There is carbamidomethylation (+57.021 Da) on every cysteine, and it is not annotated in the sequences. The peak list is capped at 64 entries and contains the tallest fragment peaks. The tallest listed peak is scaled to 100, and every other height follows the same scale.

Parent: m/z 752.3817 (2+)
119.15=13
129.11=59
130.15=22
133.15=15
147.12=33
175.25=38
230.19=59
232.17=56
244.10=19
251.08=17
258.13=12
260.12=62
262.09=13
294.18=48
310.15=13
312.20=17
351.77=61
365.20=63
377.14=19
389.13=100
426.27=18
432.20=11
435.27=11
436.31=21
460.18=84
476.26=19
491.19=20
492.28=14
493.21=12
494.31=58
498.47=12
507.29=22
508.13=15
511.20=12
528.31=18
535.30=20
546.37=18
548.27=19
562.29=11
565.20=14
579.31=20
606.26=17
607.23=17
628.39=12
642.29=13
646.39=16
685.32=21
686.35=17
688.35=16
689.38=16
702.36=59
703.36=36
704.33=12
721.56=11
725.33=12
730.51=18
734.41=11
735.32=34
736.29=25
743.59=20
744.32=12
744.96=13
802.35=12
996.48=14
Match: TQFNPVDHPHRR
Match confidence: 0.99
Close rivals: none in contention
Mods: none | Chemical formula: C65H98N24O18 | Theoretical neutral mass: 1502.7491 Da | Intensity explained: 19% | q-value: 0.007 | Source protein: Galactose-1-phosphate uridylyltransferase (galT, P09148) | Protein positions: 2-13 | Taxon: Escherichia coli | Measured neutral mass: 1502.749 Da | Residues the ladder does not order: T1-Q2, P5-D7, P9-R11
Peak annotations: 175.25 is y1, 230.19 is b2, 377.14 is b3, 491.19 is b4, 507.29 is y8²⁺, 548.27 is y4-NH3, 565.20 is y4, 685.32 is y5-NH3, 702.36 is y5, 743.59 is prec-H2O²⁺, 802.35 is b7

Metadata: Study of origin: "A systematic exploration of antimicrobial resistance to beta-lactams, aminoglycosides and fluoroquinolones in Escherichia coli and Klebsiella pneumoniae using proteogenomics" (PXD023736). Organism(s): Escherichia coli. Experimental condition: material: cell pellet; medium: Mueller-Hinton II broth; time: overnight culture. enzyme=trypsin. The measurements used Orbitrap Fusion Lumos as the mass spectrometer and HCD for fragmentation. Fragment masses are of low resolution, good to about 0.5 m/z.